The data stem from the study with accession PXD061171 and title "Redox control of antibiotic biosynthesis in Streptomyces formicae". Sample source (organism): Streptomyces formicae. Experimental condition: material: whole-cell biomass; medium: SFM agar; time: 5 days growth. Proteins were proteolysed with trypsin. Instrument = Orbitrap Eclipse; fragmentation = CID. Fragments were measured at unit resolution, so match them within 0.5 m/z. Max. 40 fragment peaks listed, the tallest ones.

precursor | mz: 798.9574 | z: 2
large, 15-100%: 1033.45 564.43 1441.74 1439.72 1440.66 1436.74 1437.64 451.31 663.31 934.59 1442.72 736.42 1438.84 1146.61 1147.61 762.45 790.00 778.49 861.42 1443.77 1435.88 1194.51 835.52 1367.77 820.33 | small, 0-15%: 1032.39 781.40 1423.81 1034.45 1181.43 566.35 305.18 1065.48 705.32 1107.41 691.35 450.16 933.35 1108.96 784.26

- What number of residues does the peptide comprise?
  The peptide has 9 residues.

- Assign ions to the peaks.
  451.31 y(1)
564.43 y(2)
663.31 b(3)
736.42 y(4)
762.45 b(4)
790.00 p-H2O^2+
835.52 y(5)
861.42 b(5)
934.59 y(6)
1033.45 b(7)
1034.45 b(7) isotope
1146.61 b(8)

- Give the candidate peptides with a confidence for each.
  [TMTpro]-NEDVVGDIK[TMTpro] (prob. 99%)

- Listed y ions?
  y1, y2, y4, y5 and y6.

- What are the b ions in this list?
  b3, b4, b5, b7 and b8.